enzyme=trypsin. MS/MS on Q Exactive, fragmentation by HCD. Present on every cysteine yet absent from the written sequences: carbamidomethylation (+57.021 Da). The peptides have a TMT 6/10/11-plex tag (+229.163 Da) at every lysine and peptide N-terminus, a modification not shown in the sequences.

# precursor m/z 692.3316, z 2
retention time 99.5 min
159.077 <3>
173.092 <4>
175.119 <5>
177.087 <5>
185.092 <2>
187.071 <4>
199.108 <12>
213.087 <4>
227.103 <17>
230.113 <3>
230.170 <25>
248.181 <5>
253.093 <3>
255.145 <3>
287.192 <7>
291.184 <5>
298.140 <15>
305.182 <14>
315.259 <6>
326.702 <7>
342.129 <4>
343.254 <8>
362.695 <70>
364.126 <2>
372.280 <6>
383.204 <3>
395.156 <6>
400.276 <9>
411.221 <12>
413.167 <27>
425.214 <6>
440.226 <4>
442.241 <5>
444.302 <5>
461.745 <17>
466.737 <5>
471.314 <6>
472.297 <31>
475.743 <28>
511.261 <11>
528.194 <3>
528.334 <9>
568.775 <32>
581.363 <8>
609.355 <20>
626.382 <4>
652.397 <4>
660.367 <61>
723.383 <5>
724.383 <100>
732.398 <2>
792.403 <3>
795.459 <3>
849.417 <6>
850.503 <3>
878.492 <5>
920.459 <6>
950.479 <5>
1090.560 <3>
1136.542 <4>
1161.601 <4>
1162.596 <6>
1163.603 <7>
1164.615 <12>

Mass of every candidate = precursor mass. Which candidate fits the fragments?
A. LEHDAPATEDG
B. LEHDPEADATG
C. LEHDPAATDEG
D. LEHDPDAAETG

B - LEHDPEADATG. The b and y ions that match come to 4 for A, 11 for B, 5 for C and 6 for D.

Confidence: very strong, 99%
Labelled peaks: 724.38 (b4) | 568.78 (b8^2+) | 472.30 (b2) | 475.74 (b6^2+) | 413.17 (int DPEA) | 230.17 (cleaved tag) | 609.36 (b3) | 298.14 (int PEA) | 411.22 (b5^2+) | 511.26 (b7^2+) | 343.25 (b1) | 581.36 (a3) | 315.26 (a1) | 466.74 (b6-H2O^2+) | 444.30 (a2) | 950.48 (b6) | 177.09 (y2) | 1136.54 (b8) | 342.13 (int DPE) | 159.08 (y2-H2O) | 230.11 (y3-H2O)